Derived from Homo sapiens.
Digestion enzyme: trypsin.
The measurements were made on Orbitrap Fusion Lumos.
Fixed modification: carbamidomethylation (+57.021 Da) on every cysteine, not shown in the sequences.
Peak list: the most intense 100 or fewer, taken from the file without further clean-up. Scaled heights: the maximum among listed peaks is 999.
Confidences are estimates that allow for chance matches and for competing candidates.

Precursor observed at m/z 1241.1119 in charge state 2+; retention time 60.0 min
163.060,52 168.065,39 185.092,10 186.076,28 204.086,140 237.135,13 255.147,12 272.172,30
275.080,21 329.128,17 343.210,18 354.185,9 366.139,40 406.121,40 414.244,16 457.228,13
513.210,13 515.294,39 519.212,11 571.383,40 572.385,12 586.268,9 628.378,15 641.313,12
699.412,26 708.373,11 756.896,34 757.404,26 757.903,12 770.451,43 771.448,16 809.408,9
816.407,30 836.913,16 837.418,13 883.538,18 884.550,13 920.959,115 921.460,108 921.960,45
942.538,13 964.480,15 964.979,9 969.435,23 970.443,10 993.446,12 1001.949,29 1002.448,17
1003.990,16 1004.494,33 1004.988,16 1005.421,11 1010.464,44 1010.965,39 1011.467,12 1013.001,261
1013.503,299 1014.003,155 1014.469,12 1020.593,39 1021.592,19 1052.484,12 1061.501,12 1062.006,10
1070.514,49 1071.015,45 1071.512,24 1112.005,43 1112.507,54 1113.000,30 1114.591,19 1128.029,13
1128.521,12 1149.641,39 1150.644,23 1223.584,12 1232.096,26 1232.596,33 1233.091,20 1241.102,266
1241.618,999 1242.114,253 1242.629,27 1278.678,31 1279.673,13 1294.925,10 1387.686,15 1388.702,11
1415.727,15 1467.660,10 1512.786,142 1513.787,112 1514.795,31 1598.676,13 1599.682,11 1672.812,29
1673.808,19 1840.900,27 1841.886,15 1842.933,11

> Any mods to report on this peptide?
The answer is no.

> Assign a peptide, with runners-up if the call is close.
#1 ILDDPSPACPHEEHLAALTAAPR, 0.99

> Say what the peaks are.
272.172 = y2, 343.210 = y3, 414.244 = y4, 515.294 = y5, 628.378 = y6, 699.412 = y7, 770.451 = y8, 883.538 = y9, 1020.593 = y10, 1149.641 = y11, 1278.678 = y12, 1415.727 = y13, 708.373 = y13++, 1512.786 = y14, 756.896 = y14++, 1672.812 = y15, 836.913 = y15++, 1840.900 = y17, 920.959 = y17++, 964.480 = y18++, 1013.001 = y19++, 1070.514 = y20++, 1128.029 = y21++, 457.228 = b4, 641.313 = b6, 809.408 = b8, 969.435 = b9, 1598.676 = b14, 255.147 = y2-NH3, 1003.990 = y19-H2O++, 1004.494 = y19-NH3++, 1061.501 = y20-H2O++, 1232.096 = p-H2O++, 185.092 = int PS, 329.128 = int PAC, 513.210 = int PSPAC, 757.404 = y14++ isotope, 757.903 = y14++ 2nd isotope, 771.448 = y8 isotope, 837.418 = y15++ isotope, 921.460 = y17++ isotope, 921.960 = y17++ 2nd isotope, 964.979 = y18++ isotope, 970.443 = b9 isotope, 1004.988 = y19-NH3++ isotope, 1013.503 = y19++ isotope, 1014.003 = y19++ 2nd isotope, 1021.592 = y10 isotope, 1062.006 = y20-H2O++ isotope, 1071.015 = y20++ isotope, 1071.512 = y20++ 2nd isotope, 1128.521 = y21++ isotope, 1150.644 = y11 isotope, 1232.596 = p-H2O++ isotope, 1233.091 = p-H2O++ 2nd isotope, 1279.673 = y12 isotope, 1513.787 = y14 isotope, 1514.795 = y14 2nd isotope, 1599.682 = b14 isotope, 1673.808 = y15 isotope

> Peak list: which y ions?
y2, y3, y4, y5, y6, y7, y8, y9, y10, y11, y12, y13, y14, y15, y17, y18, y19, y20 and y21.

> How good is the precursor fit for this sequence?
Since the calculated m/z is 1241.1132, the error works out to -1.0 ppm.